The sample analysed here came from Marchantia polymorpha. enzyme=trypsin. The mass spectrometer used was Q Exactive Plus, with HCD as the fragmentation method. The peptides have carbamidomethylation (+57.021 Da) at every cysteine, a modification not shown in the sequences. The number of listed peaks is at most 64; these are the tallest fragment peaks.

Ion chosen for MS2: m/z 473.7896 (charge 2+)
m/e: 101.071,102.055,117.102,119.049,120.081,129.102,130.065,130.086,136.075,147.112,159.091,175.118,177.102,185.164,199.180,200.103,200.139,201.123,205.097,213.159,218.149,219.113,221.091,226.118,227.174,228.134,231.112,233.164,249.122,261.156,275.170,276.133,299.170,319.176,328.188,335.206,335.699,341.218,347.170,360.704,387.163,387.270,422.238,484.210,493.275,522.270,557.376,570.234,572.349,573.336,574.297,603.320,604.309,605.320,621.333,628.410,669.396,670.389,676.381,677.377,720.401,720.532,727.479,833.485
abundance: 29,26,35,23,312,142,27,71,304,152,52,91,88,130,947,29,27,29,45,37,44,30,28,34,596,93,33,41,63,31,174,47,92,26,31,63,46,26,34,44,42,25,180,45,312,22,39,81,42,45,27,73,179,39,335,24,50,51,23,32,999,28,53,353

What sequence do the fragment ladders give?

The precursor appears at m/z 473.7896 with charge 2+; its neutral mass is 945.565 Da.

y series, C-terminal residue first, counted from water plus a proton (19.018):
y1 147.112: +128.094 = K
y2 218.149: +71.037 = A
y3 275.170: +57.021 = G
y4 422.238: +147.068 = F
y5 493.275: +71.037 = A
y6 621.333: +128.058 = Q
y7 720.401: +99.068 = V
y8 833.485: +113.084 = L/I
Last y ion to MH+: 113.09 = L/I

The matching peptide is ILVQAFGAK; 945.565 Da is its calculated mass. The steps do not tell L from I, so the letters chosen there are not shown by the ladders.

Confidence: 99%
Peak identities:
720.401	y7
199.180	a2
227.174	b2
833.485	y8
621.333	y6
120.081	immonium F
493.275	y5
422.238	y4
604.309	y6-NH3
275.170	y3
147.112	y1
129.102	y1-H2O
185.164	int LV-CO
228.134	int VQ
299.170	int VQA
177.102	int FG-CO
130.086	y1-NH3
276.133	int AFG
205.097	int FG
360.704	y7^2
218.149	y2
213.159	int LV
347.170	int QAF
219.113	int AF
200.103	int QA
101.071	immonium Q
201.123	y2-NH3
200.139	y2-H2O
341.218	int LVQ